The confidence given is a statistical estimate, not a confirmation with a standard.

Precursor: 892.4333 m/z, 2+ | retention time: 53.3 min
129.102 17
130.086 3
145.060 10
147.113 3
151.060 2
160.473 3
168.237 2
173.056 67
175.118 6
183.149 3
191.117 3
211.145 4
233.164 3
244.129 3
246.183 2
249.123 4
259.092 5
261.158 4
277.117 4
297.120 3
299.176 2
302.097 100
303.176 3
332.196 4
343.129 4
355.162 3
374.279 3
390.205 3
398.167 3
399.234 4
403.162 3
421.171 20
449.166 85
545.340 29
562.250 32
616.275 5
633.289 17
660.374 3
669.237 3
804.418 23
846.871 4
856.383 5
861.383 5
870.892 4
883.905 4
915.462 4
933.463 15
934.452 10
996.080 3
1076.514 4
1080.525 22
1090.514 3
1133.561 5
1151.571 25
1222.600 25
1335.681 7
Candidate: [+43.0058]-EEFLAAFEGSDGNKVK
Reliability: 90%
Also possible: none in contention
Mods: carbamylation on the N-terminus | Molecular formula: C78H118N20O28 | Precursor error: +5.4 ppm | Explained intensity: 85% | Backbone bonds with an ion: 13 of 15
Fragment ions: {"129.102": "y1-18", "130.086": "y1-17", "145.060": "a1", "147.113": "y1", "173.056": "b1", "233.164": "int FL-28", "246.183": "y2", "249.123": "int EF-28", "261.158": "int FL", "277.117": "int EF", "302.097": "b2", "332.196": "int FLA", "374.279": "y3", "390.205": "int EFL", "399.234": "int GNKV", "421.171": "a3", "449.166": "b3", "545.340": "y5", "562.250": "b4", "633.289": "b5", "660.374": "y6", "804.418": "y8", "883.905": "precursor-17^2", "915.462": "y9-18", "933.463": "y9", "1080.525": "y10", "1133.561": "y11-18", "1151.571": "y11", "1222.600": "y12", "1335.681": "y13"}

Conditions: The analysed material came from Homo sapiens. Experimental condition: material: lung tissue; clinical group: lung squamous cell carcinoma tumor; method: label-free LC-MS/MS, Q Exactive, basic reversed-phase fractionation; fraction: bRPLC fraction 11. Fragmentation | HCD.